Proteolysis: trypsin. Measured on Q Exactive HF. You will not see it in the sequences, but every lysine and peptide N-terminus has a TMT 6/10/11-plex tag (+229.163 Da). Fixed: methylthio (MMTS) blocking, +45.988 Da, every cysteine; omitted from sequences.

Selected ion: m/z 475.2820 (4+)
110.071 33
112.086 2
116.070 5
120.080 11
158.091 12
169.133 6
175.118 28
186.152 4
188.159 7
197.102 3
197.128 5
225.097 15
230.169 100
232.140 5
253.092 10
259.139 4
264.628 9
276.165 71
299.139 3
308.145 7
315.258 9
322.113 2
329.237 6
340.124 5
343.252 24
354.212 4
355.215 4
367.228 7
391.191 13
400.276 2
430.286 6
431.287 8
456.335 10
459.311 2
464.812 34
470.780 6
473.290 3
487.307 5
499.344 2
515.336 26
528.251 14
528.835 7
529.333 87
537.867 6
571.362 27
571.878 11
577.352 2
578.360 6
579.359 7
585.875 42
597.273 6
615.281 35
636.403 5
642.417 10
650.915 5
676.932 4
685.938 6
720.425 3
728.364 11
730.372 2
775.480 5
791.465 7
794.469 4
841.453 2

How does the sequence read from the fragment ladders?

Converting the precursor at m/z 475.2820 (4+) to neutral mass gives 1897.099 Da.

y ladder (C-terminus first), start = water + proton (19.018):
y1 175.118: +156.100 = R
y2 276.165: +101.047 = T
y3 391.191: +115.026 = D
y4 528.251: +137.060 = H
y5 615.281: +87.030 = S
y6 728.364: +113.083 = L/I
y7 841.453: +113.089 = L/I
Last y ion to MH+: 1056.65 = an open gap

The b ions, taken from the N-terminus, build up from a proton (1.007):
b1 343.252: +342.245 = L/I with the terminal +229.16
b2 456.335: +113.083 = L/I
b3 571.362: +115.027 = D

From b 571.362, y 841.453 and the neutral mass: 486.30 = a gap that could be E + K(+229.16)

What the steps support is LLD[486.30]LLSHDTR; they leave the rest open. Any L could be I.

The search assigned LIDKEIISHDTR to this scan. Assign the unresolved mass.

The gap of 486.30 is K(tmt)E, calculated 486.300.
The peptide's calculated mass is 1897.104 Da.

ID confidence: very high, 99%
Peaks accounted for: tag ion 230.17 | b5++ 529.33 | y2 276.17 | b6++ 585.88 | y5 615.28 | b4++ 464.81 | imm H 110.07 | y1 175.12 | b3 571.36 | b1 343.25 | int SH 225.10 | y4 528.25 | y3 391.19 | y1-NH3 158.09 | y6 728.36 | b2 456.34 | b7++ 642.42 | int HD 253.09 | a1 315.26 | y4++ 264.63 | y5++ 308.15 | y5-H2O 597.27 | b8++ 685.94 | precursor-H2O++++ 470.78 | int KE 487.31 | int SHD 340.12 | b8-H2O++ 676.93 | y2-NH3 259.14 | int SH-CO 197.10 | int DK 473.29 | y5-H2O++ 299.14 | int KE-CO 459.31 | imm R-NH3 112.09 | int SHD-H2O 322.11 | y7 841.45